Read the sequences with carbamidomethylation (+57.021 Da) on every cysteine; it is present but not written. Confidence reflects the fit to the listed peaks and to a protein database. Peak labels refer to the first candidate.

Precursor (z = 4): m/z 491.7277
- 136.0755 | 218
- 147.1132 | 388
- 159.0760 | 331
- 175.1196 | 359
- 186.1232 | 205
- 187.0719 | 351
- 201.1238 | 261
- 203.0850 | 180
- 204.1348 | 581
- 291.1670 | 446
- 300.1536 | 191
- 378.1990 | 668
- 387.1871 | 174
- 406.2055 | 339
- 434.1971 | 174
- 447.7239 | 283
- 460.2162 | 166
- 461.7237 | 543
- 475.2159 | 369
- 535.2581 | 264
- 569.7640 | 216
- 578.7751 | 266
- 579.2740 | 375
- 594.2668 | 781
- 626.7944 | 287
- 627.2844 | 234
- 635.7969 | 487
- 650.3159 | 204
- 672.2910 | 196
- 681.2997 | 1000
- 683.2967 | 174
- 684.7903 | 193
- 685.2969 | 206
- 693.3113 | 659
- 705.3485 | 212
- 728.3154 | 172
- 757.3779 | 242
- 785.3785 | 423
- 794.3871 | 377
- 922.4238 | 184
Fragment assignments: 147.1132 -> y1, 186.1232 -> y2-H2O, 204.1348 -> y2, 291.1670 -> y3, 378.1990 -> y4, 461.7237 -> b7^2+, 475.2159 -> y5-NH3, 535.2581 -> b8^2+, 569.7640 -> b9-H2O^2+, 578.7751 -> b9^2+, 579.2740 -> y6, 626.7944 -> b10-H2O^2+, 627.2844 -> b10-NH3^2+, 635.7969 -> b10^2+, 672.2910 -> b5, 684.7903 -> b11-NH3^2+, 685.2969 -> b11-NH3^2+ 13C, 693.3113 -> b11^2+, 728.3154 -> b12-NH3^2+, 785.3785 -> b6
Sequence: EREEQIHFSNDSNSSGK (confidence 99%)
Modified residues: none | Precursor error: +7.6 ppm | Residues the ladder does not order: E1-Q5, S12-N13
Likely interfering peptide: ADLSGMSGSR, 2+, precursor 490.73. Ions: 175.1196 -> y1, 187.0719 -> b2, 300.1536 -> b3, 387.1871 -> b4, 406.2055 -> y4, 594.2668 -> y6, 681.2997 -> y7, 794.3871 -> y8

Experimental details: Taxon: Mus musculus. Whole mouse brain lysed in SDC, reduced/alkylated, trypsin digested, HLB-SPE cleanup; Easy-nLC 1000 with 7 cm C18-AQ column, 12 or 120 min gradients, Q Exactive positive mode, top-15 DDA HCD. Conditions of this sample: material: brain tryptic digest; dose: 100 ng peptide injected. Digestion: trypsin. The mass spectrometer used was Q Exactive, with HCD as the fragmentation method.